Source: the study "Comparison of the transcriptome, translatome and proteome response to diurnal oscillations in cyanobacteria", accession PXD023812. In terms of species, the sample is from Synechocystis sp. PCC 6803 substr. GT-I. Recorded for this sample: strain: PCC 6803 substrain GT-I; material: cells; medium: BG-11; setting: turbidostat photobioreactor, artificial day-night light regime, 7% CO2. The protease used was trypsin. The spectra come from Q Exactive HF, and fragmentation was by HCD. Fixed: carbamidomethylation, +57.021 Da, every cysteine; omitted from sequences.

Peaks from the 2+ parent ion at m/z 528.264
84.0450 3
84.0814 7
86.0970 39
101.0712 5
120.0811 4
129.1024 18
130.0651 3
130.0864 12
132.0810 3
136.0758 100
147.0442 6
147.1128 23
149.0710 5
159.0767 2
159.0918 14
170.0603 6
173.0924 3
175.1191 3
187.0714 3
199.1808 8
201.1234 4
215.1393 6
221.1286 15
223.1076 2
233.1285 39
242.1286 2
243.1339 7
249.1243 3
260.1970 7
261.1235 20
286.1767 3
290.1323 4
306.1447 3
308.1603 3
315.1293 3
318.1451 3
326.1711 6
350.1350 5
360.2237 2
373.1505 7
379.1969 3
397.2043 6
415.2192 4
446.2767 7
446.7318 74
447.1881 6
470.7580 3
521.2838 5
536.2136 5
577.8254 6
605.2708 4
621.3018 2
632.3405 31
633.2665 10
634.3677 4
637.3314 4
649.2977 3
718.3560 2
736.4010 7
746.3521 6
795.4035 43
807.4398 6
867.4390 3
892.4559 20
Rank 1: YPYGEWIK, probability 99%
Modified residues: none
Elemental formula: C53H70N10O13
Monoisotopic mass: 1054.5124 Da
Intensity explained: 75%
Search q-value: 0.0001
Protein: Ferredoxin-dependent glutamate synthase 2 (gltS, P55038)
Protein's organism: Synechocystis sp.
Observed mass: 1054.513 Da
Residues the ladder does not order: G4-E5
Fragment assignments: Imm-E-18 = 84.0450, Imm-K-17 = 84.0814, Imm-L/I = 86.0970, y(1)-18 = 129.1024, y(1)-17 = 130.0864, Imm-Y = 136.0758, y(1) = 147.1128, int GE-28 = 159.0767, Imm-W = 159.0918, int GE = 187.0714, a(2) = 233.1285, y(2) = 260.1970, b(2) = 261.1235, y(5)-17^2 = 308.1603, int PYG = 318.1451, int YGE = 350.1350, int GEW = 373.1505, y(3) = 446.2767, y(7)^2 = 446.7318, int PYGE = 447.1881, int YGEW = 536.2136, y(5) = 632.3405, int PYGEW = 633.2665, int PYGEWI = 746.3521, y(6) = 795.4035, y(7) = 892.4559